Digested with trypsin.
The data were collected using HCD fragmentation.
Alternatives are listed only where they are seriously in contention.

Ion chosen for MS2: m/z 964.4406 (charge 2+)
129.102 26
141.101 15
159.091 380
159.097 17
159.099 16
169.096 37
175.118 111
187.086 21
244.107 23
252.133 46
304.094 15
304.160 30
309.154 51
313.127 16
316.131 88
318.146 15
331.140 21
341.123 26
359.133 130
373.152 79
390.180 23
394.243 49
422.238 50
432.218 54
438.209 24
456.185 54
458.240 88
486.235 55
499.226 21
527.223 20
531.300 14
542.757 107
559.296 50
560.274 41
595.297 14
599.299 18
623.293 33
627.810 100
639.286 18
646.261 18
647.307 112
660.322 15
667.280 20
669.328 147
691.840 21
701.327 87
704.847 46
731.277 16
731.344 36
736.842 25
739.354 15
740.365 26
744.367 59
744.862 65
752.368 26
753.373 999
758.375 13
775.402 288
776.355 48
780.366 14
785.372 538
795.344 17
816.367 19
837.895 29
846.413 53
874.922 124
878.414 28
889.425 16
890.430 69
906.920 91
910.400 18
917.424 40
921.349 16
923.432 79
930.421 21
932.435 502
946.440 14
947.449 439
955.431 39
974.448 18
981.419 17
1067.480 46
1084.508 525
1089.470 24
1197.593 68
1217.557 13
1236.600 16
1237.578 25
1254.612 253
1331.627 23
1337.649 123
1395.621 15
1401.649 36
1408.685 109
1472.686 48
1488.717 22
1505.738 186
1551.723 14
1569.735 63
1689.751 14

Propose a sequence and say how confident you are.
DGWPAM(+15.99)GIHGDKSQQER - secure

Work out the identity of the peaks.
141.101 int PA-CO | 159.091 imm W | 169.096 int PA | 175.118 y1 | 244.107 int GW | 304.160 y2 | 316.131 int PAM(+15.99) | 318.146 int M(+15.99)GI | 331.140 a3 | 341.123 b3-H2O | 359.133 b3 | 373.152 int PAM(+15.99)G | 432.218 y3 | 438.209 int HGDK | 456.185 b4 | 486.235 int PAM(+15.99)GI | 499.226 a5 | 527.223 b5 | 542.757 y9(2+) | 560.274 y4 | 599.299 y10(2+) | 623.293 int PAM(+15.99)GIH | 627.810 y11(2+) | 647.307 y5 | 667.280 b7-CH4SO | 669.328 y12-CH4SO(2+) | 701.327 y12(2+) | 704.847 y13-CH4SO(2+) | 731.277 b7 | 736.842 y13(2+) | 753.373 y14-CH4SO(2+) | 758.375 y6-NH3 | 775.402 y6 | 780.366 b8-CH4SO | 785.372 y14(2+) | 846.413 y15-CH4SO(2+) | 874.922 y16-CH4SO(2+) | 878.414 y15(2+) | 890.430 y7 | 906.920 y16(2+) | 917.424 b9-CH4SO | 930.421 y8-NH3 | 932.435 precursor-CH4SO(2+) | 947.449 y8 | 955.431 precursor-H2O(2+) | 974.448 b10-CH4SO | 981.419 b9 | 1067.480 y9-NH3 | 1084.508 y9 | 1089.470 b11-CH4SO | 1197.593 y10 | 1217.557 b12-CH4SO | 1236.600 y11-H2O | 1237.578 y11-NH3 | 1254.612 y11 | 1337.649 y12-CH4SO | 1401.649 y12 | 1408.685 y13-CH4SO | 1472.686 y13 | 1505.738 y14-CH4SO | 1551.723 y14-H2O | 1569.735 y14 | 1689.751 b16-CH4SO